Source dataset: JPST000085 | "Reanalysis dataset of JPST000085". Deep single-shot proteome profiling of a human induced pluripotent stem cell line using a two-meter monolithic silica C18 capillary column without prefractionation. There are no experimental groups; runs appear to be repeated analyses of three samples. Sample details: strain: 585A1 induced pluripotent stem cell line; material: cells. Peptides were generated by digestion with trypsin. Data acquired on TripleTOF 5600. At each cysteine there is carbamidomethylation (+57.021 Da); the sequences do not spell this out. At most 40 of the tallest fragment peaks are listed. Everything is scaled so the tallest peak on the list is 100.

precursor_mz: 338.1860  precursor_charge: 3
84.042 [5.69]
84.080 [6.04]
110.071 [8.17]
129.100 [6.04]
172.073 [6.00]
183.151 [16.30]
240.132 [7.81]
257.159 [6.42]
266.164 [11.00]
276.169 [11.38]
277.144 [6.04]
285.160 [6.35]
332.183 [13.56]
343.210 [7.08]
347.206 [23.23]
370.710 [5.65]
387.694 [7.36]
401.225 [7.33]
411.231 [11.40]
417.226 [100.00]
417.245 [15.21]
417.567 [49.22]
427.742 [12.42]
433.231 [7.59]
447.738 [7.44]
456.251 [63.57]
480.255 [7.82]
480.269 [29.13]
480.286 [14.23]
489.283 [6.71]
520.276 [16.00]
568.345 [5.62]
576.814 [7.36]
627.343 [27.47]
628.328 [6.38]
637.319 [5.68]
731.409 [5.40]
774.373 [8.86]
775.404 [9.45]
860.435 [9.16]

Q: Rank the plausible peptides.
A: TGNLFHRPA - 90%

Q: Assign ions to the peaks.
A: 110.071 [Imm-H] | 332.183 [parent-H2O(3+)] | 343.210 [y3] | 370.710 [y6(2+)] | 427.742 [y7(2+)] | 447.738 [y8-NH3(2+)] | 456.251 [y8(2+)] | 480.269 [y4] | 627.343 [y5]

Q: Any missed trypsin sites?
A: It has none.

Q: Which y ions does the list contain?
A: y3, y4, y5, y6, y7 and y8.

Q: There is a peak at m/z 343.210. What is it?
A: The ion observed at m/z 343.210 is y3. It represents the last 3 residues (RPA), charge 1+.

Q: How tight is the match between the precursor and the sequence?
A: The deviation from the calculated m/z of 338.1823 is +11.0 ppm.